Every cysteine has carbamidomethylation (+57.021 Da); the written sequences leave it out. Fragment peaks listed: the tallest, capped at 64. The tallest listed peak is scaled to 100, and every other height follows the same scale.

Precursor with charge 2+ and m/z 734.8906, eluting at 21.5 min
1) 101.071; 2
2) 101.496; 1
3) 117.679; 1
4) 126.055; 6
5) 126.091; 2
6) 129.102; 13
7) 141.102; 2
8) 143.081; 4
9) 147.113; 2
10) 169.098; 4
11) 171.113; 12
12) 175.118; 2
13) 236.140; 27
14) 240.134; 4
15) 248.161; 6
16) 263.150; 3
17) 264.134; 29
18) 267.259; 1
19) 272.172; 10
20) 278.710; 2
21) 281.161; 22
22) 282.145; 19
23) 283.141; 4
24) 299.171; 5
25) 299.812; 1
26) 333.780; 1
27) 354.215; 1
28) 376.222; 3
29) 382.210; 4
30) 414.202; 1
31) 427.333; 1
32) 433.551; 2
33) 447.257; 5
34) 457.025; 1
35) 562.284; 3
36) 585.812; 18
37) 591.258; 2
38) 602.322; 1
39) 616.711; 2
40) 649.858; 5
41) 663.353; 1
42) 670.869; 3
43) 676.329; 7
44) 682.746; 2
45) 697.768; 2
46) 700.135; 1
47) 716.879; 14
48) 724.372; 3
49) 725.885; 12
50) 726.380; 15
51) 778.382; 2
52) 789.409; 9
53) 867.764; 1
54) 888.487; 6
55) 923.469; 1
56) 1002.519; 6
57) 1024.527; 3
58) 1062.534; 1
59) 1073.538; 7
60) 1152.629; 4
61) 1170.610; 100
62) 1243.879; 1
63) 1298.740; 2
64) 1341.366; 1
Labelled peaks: 1170.610 y11 | 281.161 b2-H2O | 282.145 b2-NH3 | 585.812 y11++ | 726.380 parent-NH3++ | 129.102 y1-H2O | 725.885 parent-H2O++ | 789.409 y7 | 676.329 y6 | 888.487 y8 | 1002.519 y9 | 248.161 y2 | 299.171 b2 | 447.257 y4 | 649.858 y12++ | 283.141 int PAN | 169.098 int PA | 382.210 int PANV | 143.081 a1 | 562.284 y5 | 376.222 y3 | 147.113 y1 | 141.102 int PA-CO | 101.071 imm. Q | 663.353 b6-NH3 | 414.202 int LNDA
Top hit: [Acetyl]-QKPANVLNDAQTK, probability 0.99
Backbone bonds with an ion: 11 of 12
Taxon: Homo sapiens
Order not fixed by the main ion series: P3-A4

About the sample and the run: Origin (species): Homo sapiens. The protease here was trypsin. The data were collected using HCD fragmentation.